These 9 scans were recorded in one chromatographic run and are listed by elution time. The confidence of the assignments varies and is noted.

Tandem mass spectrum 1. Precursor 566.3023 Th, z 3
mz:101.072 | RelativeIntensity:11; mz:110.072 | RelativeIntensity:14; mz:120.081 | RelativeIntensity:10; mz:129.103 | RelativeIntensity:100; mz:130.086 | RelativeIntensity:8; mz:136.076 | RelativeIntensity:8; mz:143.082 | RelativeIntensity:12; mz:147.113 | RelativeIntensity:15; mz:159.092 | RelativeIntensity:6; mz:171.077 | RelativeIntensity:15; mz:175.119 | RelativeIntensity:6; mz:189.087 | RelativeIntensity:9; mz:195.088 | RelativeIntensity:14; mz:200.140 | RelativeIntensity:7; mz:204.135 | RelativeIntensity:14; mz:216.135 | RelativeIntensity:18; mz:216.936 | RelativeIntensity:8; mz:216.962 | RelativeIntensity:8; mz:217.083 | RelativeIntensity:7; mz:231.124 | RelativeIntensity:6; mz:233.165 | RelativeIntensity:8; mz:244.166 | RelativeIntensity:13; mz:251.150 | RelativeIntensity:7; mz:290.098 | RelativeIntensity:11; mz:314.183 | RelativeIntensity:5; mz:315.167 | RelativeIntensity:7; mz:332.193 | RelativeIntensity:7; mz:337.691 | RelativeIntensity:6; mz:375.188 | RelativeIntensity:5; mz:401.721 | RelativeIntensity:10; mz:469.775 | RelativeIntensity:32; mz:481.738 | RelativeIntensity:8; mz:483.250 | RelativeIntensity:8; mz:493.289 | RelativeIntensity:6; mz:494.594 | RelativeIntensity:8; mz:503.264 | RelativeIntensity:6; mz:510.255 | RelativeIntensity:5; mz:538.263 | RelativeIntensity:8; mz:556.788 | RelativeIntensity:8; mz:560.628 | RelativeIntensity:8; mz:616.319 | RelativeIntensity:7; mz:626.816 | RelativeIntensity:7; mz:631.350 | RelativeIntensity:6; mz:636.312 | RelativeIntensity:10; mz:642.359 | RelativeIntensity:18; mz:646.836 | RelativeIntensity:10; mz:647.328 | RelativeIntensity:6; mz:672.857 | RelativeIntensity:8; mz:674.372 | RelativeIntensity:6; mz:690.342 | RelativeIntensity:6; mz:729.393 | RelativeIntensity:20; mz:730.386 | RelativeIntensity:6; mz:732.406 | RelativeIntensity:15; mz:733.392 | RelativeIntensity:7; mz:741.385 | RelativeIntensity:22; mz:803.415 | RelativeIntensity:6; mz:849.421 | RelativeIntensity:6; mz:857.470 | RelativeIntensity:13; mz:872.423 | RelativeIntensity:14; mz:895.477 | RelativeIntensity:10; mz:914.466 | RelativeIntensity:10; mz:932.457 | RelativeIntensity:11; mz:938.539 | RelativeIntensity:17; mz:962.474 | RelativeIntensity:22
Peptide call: SKHLAHQYTWIQGK
Probability: 0.99
Modifications: none; Formula: C78H117N23O20; Mass error: +0.3 ppm; Species: Mus musculus; Observed mass: 1695.885 Da
Assigned peaks: 147.113 is y(1); 204.135 is y(2); 332.193 is y(3); 631.350 is y(5); 732.406 is y(6); 895.477 is y(7); 616.319 is y(10) 2+; 672.857 is y(11) 2+; 741.385 is y(12) 2+; 494.594 is y(12) 3+; 216.135 is b(2); 674.372 is b(6); 337.691 is b(6) 2+; 401.721 is b(7) 2+; 483.250 is b(8) 2+; 626.816 is b(10) 2+; 129.103 is y(1)-H2O; 130.086 is y(1)-NH3; 314.183 is y(3)-H2O; 315.167 is y(3)-NH3; 503.264 is y(8)-H2O 2+; 560.628 is p-NH3 3+; 101.072 is Imm-Q; 110.072 is Imm-H; 136.076 is Imm-Y; 159.092 is Imm-W

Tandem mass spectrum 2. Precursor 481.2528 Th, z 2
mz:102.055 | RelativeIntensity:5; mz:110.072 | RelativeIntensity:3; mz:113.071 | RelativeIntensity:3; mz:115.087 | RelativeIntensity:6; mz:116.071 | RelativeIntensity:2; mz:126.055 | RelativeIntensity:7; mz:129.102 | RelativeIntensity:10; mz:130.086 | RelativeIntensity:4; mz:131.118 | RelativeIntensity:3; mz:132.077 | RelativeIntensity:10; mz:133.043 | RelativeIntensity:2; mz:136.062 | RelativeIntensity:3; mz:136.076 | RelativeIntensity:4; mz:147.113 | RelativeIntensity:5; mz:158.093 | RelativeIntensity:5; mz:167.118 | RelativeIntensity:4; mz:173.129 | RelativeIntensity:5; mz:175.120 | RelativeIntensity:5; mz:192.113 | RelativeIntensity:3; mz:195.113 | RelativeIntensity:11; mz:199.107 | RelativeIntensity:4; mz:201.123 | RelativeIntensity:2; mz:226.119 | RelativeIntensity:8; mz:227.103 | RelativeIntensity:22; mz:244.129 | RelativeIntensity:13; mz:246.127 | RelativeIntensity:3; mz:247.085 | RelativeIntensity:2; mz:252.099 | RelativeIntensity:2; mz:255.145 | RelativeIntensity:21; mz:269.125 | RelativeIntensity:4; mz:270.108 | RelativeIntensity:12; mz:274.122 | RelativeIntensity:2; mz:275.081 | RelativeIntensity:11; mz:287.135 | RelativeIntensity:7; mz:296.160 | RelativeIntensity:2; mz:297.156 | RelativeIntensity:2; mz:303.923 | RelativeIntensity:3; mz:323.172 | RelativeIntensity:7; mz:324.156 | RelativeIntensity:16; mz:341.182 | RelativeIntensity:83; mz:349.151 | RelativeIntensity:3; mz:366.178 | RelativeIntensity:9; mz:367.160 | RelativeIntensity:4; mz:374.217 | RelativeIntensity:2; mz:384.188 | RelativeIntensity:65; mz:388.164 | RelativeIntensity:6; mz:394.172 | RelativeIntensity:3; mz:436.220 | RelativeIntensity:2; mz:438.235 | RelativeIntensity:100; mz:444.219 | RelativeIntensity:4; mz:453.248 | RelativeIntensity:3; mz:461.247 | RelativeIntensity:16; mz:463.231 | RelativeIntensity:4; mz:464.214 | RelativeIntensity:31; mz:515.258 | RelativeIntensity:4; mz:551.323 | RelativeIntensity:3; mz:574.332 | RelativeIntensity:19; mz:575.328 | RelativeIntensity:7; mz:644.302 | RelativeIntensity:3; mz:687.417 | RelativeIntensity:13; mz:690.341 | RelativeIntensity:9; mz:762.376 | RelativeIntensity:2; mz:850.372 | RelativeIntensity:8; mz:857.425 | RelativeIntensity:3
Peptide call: NC(cam)LISAQR
Probability: 0.90
Modifications: carbamidomethylation on C2; Formula: C38H68N14O13S; Mass error: +10.3 ppm; Species: Mus musculus; Observed mass: 960.491 Da
Assigned peaks: 175.120 is y(1); 374.217 is y(3); 461.247 is y(4); 574.332 is y(5); 687.417 is y(6); 275.081 is b(2); 388.164 is b(3); 158.093 is y(1)-NH3; 444.219 is y(4)-NH3; 247.085 is a(2); 133.043 is Imm-C(cam)

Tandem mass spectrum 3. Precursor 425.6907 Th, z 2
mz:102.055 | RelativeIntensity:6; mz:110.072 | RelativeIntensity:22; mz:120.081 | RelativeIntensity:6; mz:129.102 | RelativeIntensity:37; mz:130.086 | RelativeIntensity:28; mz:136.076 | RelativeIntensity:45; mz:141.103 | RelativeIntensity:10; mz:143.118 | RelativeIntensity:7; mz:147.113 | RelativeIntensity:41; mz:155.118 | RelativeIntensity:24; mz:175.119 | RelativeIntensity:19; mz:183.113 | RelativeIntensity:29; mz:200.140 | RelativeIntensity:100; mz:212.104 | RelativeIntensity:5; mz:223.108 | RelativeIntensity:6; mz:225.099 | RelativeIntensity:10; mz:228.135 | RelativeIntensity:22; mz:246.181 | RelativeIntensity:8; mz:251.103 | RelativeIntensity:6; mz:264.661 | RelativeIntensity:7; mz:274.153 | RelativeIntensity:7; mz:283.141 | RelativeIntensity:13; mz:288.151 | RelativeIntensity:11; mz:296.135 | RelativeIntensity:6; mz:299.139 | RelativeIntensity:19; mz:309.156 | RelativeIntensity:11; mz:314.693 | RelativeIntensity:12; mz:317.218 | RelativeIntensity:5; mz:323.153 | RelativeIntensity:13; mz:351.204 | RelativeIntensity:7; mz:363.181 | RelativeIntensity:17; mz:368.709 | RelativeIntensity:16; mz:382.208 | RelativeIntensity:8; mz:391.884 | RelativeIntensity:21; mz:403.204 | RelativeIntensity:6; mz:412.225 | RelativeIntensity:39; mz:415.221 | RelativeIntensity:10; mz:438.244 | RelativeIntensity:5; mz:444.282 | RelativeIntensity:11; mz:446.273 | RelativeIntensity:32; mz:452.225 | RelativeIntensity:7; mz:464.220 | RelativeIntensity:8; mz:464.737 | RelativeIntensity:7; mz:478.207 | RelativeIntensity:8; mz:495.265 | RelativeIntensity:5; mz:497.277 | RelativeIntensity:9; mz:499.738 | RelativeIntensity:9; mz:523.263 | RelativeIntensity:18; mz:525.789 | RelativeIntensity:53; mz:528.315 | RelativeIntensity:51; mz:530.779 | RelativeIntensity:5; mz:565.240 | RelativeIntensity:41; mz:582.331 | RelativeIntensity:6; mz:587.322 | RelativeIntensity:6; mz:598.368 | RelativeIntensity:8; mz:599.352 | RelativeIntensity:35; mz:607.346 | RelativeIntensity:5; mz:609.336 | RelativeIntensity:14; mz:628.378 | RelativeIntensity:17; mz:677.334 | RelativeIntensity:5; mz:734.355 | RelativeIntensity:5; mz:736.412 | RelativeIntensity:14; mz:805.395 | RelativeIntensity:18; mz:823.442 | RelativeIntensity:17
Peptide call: DGLSDMGR
Probability: 0.90
Modifications: none; Formula: C32H55N11O14S; Mass error: +2.1 ppm; Species: Mus musculus; Observed mass: 849.367 Da
Assigned peaks: 175.119 is y(1); 363.181 is y(3); 478.207 is y(4); 565.240 is y(5)
Apparently also in the isolation window: NLGGISHAPNAVK (3+, m/z 426.57): 147.113 is y(1); 228.135 is b(2); 246.181 is y(2); 317.218 is y(3); 528.315 is y(5); 599.352 is y(6); 736.412 is y(7); 823.442 is y(8)

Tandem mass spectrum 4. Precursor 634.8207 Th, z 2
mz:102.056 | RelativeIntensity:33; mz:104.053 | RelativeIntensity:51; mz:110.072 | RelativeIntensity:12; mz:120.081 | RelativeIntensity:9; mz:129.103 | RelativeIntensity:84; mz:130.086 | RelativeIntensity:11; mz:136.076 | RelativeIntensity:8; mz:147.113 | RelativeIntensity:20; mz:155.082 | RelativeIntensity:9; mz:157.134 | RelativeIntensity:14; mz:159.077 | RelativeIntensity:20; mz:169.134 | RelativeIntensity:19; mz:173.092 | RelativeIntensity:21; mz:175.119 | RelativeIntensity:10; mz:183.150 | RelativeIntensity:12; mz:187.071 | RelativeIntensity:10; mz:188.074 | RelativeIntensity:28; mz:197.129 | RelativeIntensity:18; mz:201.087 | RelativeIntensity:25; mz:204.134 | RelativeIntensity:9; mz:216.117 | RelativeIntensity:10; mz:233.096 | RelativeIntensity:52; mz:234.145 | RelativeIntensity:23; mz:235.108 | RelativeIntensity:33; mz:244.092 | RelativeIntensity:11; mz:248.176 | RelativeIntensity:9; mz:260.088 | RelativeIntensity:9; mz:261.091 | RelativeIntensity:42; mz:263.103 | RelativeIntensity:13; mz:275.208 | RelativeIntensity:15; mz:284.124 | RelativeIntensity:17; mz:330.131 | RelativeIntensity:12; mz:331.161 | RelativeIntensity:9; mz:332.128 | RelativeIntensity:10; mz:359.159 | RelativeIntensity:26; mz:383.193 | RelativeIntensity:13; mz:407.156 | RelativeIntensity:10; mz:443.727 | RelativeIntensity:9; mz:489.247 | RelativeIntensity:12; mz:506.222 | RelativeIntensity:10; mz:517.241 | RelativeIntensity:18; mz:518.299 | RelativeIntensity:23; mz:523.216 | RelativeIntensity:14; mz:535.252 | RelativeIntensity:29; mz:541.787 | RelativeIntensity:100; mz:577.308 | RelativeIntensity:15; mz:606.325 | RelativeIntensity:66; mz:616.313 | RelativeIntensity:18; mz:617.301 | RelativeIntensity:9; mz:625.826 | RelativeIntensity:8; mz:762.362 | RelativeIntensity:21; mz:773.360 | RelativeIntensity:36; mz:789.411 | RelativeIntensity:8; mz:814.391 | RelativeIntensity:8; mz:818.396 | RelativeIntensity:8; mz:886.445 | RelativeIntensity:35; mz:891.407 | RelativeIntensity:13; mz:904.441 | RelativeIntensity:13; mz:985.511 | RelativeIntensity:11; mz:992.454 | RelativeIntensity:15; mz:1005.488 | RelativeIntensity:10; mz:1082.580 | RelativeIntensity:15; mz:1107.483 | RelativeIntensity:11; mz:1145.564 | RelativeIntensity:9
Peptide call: DAPVLHIC(cam)ESK
Probability: 0.99
Modifications: carbamidomethylation on C8; Formula: C54H89N15O18S; Mass error: +3.0 ppm; Species: Mus musculus; Observed mass: 1267.627 Da
Assigned peaks: 147.113 is y(1); 234.145 is y(2); 523.216 is y(4); 773.360 is y(6); 886.445 is y(7); 443.727 is y(7) 2+; 985.511 is y(8); 541.787 is y(9) 2+; 577.308 is y(10) 2+; 187.071 is b(2); 284.124 is b(3); 383.193 is b(4); 129.103 is y(1)-H2O; 130.086 is y(1)-NH3; 159.077 is a(2); 102.056 is Imm-E; 110.072 is Imm-H
Apparently also in the isolation window: MEAEEVKEQINEDTEEDGGEKK (4+, m/z 635.04): 261.091 is b(2); 275.208 is y(2); 332.128 is b(3); 762.362 is y(7); 891.407 is y(8); 992.454 is y(9); 1107.483 is y(10)

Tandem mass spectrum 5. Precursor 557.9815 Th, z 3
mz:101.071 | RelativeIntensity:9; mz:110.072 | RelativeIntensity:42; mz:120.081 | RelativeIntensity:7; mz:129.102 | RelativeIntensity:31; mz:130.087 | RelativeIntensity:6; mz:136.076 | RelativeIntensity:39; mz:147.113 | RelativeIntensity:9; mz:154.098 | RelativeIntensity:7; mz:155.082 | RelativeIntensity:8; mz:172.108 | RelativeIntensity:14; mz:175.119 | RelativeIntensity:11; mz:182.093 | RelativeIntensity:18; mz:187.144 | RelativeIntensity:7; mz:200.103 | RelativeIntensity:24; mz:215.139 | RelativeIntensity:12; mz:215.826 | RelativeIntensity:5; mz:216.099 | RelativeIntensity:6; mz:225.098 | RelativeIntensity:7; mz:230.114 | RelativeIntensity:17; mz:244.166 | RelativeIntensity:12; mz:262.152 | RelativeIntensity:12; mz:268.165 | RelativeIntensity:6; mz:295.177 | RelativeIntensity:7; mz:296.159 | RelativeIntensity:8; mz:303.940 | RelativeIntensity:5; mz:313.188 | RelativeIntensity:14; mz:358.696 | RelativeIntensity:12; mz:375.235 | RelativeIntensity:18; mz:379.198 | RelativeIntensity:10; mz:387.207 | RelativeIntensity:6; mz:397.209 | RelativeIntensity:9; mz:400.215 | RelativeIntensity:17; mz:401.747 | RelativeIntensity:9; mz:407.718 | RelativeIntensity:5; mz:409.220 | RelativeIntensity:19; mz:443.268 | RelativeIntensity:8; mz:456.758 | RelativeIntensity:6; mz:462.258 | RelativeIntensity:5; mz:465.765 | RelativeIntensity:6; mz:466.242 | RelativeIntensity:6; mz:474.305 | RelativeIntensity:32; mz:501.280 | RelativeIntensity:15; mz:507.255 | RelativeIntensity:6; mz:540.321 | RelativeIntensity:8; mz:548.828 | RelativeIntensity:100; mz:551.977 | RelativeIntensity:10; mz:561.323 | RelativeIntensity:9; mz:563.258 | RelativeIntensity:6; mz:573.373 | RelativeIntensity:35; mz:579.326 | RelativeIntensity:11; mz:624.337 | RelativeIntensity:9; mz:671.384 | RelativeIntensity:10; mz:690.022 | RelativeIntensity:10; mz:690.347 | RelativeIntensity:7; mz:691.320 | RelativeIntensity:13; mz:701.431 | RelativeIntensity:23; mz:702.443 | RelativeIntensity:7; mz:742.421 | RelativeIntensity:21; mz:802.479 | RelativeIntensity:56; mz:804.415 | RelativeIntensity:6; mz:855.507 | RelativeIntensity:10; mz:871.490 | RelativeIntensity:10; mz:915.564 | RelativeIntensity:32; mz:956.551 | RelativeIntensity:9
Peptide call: HSGAIIHTIALGPSAAR
Probability: 0.99
Modifications: none; Formula: C73H122N24O21; Mass error: +0.6 ppm; Species: Mus musculus; Observed mass: 1670.923 Da
Assigned peaks: 175.119 is y(1); 501.280 is y(5); 671.384 is y(7); 742.421 is y(8); 855.507 is y(9); 956.551 is y(10); 225.098 is b(2); 466.242 is b(5); 579.326 is b(6); 358.696 is b(7) 2+; 409.220 is b(8) 2+; 465.765 is b(9) 2+; 400.215 is b(8)-H2O 2+; 456.758 is b(9)-H2O 2+; 551.977 is p-H2O 3+; 216.099 is internal SGA; 230.114 is internal SAA; 268.165 is internal LGP; 110.072 is Imm-H

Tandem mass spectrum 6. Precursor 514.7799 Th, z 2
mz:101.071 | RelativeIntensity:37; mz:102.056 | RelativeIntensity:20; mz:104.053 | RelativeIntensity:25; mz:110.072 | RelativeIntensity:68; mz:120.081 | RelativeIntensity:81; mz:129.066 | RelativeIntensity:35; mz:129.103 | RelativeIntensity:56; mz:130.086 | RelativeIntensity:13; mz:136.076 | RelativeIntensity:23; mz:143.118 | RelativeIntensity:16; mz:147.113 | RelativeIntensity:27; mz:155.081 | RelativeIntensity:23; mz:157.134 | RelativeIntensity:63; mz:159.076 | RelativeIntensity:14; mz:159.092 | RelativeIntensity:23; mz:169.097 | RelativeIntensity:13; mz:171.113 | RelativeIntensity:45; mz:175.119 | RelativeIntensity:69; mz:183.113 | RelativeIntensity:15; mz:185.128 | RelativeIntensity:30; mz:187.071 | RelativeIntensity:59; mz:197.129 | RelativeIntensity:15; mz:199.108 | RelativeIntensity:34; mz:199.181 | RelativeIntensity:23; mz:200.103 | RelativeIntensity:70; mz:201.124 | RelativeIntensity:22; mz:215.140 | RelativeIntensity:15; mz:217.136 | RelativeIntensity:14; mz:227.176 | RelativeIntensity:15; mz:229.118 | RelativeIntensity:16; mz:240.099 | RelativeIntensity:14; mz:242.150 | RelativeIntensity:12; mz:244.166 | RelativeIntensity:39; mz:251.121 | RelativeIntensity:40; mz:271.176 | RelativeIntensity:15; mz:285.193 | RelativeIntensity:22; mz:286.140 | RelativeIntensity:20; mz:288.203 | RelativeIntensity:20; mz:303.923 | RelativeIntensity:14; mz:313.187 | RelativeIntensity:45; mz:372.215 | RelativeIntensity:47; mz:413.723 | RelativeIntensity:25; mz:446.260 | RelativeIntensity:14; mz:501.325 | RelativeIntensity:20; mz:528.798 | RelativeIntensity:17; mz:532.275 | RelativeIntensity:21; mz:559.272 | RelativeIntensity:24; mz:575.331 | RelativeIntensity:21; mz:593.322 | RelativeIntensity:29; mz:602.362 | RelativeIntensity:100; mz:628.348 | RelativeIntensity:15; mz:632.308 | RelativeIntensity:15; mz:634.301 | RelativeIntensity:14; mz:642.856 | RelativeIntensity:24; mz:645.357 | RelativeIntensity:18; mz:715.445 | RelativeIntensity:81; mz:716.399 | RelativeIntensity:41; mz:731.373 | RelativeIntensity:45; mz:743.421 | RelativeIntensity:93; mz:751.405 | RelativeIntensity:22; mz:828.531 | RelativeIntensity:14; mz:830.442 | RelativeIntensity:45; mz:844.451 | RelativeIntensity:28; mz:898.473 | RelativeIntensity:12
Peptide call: GEVPATWLR
Probability: 0.95
Modifications: none; Formula: C47H73N13O13; Mass error: +0.2 ppm; Species: Mus musculus; Observed mass: 1027.545 Da
Assigned peaks: 175.119 is y(1); 288.203 is y(2); 575.331 is y(4); 743.421 is y(6); 372.215 is y(6) 2+; 187.071 is b(2); 286.140 is b(3); 271.176 is y(2)-NH3; 159.076 is a(2); 102.056 is Imm-E; 159.092 is Imm-W
Apparently also in the isolation window: GAALITAVGVR (2+, m/z 514.32): 129.066 is b(2); 200.103 is b(3); 313.187 is b(4); 602.362 is y(6); 715.445 is y(7); 828.531 is y(8)

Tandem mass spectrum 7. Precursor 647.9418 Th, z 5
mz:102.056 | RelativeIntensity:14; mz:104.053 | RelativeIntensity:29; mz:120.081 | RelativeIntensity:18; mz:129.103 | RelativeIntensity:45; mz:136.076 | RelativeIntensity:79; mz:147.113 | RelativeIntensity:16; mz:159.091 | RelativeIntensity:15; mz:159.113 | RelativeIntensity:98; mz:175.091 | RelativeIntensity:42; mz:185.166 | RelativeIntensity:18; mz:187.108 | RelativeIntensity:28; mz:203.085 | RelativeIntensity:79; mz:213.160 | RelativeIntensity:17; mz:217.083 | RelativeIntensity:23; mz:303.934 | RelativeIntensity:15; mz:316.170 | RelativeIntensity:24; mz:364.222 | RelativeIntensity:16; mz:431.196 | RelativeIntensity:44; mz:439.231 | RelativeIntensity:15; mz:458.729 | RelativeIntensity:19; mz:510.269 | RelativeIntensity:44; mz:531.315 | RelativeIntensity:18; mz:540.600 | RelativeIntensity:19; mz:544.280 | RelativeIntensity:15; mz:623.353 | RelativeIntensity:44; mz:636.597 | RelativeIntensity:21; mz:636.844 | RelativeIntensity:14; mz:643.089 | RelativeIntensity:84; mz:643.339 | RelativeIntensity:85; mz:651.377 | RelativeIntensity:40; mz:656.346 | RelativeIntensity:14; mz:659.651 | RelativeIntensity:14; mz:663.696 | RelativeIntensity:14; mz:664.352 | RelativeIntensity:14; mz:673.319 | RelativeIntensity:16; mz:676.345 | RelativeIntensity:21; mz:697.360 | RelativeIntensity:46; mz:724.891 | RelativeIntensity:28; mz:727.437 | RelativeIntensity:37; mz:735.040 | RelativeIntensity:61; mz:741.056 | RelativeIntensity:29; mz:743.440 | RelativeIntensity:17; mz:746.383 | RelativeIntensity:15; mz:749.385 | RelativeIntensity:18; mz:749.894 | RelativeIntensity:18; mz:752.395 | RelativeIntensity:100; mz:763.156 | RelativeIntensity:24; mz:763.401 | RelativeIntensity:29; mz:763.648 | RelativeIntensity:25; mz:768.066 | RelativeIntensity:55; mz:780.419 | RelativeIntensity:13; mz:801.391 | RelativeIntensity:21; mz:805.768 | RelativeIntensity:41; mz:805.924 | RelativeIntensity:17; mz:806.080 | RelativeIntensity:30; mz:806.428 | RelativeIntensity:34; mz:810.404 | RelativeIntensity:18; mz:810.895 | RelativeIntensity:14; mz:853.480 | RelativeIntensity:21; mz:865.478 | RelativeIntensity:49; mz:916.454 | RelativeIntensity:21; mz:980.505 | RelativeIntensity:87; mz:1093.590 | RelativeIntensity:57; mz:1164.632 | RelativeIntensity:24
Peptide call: NFRPQC(cam)LVMTGSPNSRPALLHLVHDFTK
Probability: 0.60
Close rivals: SVVLMSHLGRPDGVPMPDKYSLEPVAAELK (prob. 0.15)
More than one sequence is compatible with the scan.
Observed mass: 3234.673 Da
Assigned peaks (first sequence): 147.113 is y(1); 746.383 is y(6); 663.696 is y(18) 3+; 741.056 is y(20) 3+; 643.339 is b(5); 916.454 is b(7); 458.729 is b(7) 2+; 129.103 is y(1)-H2O; 865.478 is y(15)-H2O 2+; 104.053 is Imm-M; 120.081 is Imm-F
Apparently also in the isolation window: MALDIEIATYR (2+, m/z 648.34): 203.085 is b(2); 316.170 is b(3); 431.196 is b(4); 439.231 is y(3); 510.269 is y(4); 544.280 is b(5); 623.353 is y(5); 752.395 is y(6); 980.505 is y(8); 1093.590 is y(9); 1164.632 is y(10)

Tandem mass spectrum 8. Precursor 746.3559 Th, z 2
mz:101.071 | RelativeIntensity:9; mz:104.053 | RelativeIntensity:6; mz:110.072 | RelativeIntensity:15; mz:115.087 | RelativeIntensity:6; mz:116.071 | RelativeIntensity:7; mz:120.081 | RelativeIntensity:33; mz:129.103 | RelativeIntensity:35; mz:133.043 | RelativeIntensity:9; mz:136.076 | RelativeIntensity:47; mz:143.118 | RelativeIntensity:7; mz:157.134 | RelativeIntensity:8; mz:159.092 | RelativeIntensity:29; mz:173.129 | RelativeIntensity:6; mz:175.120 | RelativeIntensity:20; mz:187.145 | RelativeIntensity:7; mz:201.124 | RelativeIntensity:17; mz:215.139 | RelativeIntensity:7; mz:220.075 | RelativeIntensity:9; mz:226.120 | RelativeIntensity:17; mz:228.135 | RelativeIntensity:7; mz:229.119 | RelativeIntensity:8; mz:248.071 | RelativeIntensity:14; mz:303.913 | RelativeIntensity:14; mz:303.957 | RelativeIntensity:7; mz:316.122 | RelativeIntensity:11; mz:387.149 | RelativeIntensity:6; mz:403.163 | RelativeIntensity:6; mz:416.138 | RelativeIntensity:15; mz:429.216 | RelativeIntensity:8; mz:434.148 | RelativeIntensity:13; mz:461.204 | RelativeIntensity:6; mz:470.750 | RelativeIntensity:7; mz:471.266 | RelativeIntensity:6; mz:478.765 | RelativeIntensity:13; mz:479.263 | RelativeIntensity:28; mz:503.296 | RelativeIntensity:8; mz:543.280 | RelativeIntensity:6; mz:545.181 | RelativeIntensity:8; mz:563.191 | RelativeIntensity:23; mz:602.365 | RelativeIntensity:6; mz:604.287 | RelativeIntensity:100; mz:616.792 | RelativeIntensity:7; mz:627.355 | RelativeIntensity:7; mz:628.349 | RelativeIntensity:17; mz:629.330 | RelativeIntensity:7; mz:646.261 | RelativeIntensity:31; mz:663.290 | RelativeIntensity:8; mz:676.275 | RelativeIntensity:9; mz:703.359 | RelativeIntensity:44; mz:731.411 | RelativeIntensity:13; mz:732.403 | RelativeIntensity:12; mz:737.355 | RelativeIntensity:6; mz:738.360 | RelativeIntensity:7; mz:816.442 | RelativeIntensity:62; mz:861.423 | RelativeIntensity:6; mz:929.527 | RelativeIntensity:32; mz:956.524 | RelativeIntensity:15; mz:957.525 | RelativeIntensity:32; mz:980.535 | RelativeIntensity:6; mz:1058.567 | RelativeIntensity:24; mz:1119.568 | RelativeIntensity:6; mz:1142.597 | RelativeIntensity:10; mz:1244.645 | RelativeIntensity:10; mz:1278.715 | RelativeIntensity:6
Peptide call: C(cam)SWEILVPSMNR
Probability: 0.99
Modifications: carbamidomethylation on C1; Formula: C64H102N18O19S2; Mass error: -2.5 ppm; Species: Mus musculus; Observed mass: 1490.697 Da
Assigned peaks: 175.120 is y(1); 604.287 is y(5); 703.359 is y(6); 816.442 is y(7); 929.527 is y(8); 1058.567 is y(9); 1244.645 is y(10); 248.071 is b(2); 434.148 is b(3); 563.191 is b(4); 676.275 is b(5); 416.138 is b(3)-H2O; 545.181 is b(4)-H2O; 133.043 is a(1); 220.075 is a(2); 737.355 is p-H2O 2+; 403.163 is internal SWE; 429.216 is internal WEI; 104.053 is Imm-M; 159.092 is Imm-W

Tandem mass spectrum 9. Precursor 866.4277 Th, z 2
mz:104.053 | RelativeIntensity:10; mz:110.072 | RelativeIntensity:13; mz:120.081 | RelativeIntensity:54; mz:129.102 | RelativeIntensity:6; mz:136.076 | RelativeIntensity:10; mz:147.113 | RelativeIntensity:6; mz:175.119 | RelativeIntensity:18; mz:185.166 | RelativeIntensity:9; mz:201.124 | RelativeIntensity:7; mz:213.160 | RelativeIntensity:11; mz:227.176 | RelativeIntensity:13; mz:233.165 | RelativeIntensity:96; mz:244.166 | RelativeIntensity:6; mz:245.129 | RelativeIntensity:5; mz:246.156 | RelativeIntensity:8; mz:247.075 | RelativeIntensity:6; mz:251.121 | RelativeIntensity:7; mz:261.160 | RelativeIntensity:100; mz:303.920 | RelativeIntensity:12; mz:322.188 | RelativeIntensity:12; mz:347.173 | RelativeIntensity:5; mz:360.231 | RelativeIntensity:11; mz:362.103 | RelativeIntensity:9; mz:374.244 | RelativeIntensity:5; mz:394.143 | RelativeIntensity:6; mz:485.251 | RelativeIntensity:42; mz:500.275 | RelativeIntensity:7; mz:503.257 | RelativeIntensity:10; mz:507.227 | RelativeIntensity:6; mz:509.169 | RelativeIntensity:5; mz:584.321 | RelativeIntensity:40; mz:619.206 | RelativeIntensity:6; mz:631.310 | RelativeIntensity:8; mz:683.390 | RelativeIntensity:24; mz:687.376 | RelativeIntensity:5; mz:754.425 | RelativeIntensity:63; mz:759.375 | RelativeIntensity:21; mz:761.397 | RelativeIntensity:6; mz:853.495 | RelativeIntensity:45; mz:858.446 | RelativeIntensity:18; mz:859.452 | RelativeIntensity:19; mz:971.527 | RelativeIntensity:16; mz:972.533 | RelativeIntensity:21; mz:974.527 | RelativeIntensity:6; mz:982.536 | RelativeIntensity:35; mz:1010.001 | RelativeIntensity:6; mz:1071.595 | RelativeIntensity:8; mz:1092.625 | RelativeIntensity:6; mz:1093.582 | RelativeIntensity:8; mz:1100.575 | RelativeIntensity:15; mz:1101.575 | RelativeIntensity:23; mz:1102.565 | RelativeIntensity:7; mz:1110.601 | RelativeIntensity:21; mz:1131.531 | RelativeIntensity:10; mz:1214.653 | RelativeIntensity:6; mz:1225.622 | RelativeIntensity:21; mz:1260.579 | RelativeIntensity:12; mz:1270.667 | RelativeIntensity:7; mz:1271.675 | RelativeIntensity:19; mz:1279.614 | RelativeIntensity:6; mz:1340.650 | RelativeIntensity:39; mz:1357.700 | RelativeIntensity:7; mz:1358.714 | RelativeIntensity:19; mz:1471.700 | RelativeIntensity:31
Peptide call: LFMDDQEVAVVYFR
Probability: 0.99
Modifications: none; Formula: C80H118N18O23S; Mass error: +4.1 ppm; Observed mass: 1730.841 Da
Assigned peaks: 175.119 is y(1); 322.188 is y(2); 485.251 is y(3); 584.321 is y(4); 683.390 is y(5); 754.425 is y(6); 853.495 is y(7); 982.536 is y(8); 1110.601 is y(9); 1225.622 is y(10); 1340.650 is y(11); 1471.700 is y(12); 261.160 is b(2); 507.227 is b(4); 233.165 is a(2); 247.075 is internal MD; 362.103 is internal MDD; 394.143 is internal FMD; 509.169 is internal FMDD; 104.053 is Imm-M; 120.081 is Imm-F; 136.076 is Imm-Y
Apparently also in the isolation window: LFLSGLELVQQGAEAR (2+, m/z 865.98): 246.156 is y(2); 374.244 is b(3); 503.257 is y(5); 759.375 is y(7); 858.446 is y(8); 971.527 is y(9); 1100.575 is y(10); 1357.700 is y(13)

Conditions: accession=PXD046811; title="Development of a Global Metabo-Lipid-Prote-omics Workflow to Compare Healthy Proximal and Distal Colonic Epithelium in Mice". The sample analysed here came from Mus musculus. Sample details: genotype: wild type; health: healthy. Cleaved with trypsin. Fragmentation was carried out by HCD, with Q Exactive HF-X as the instrument.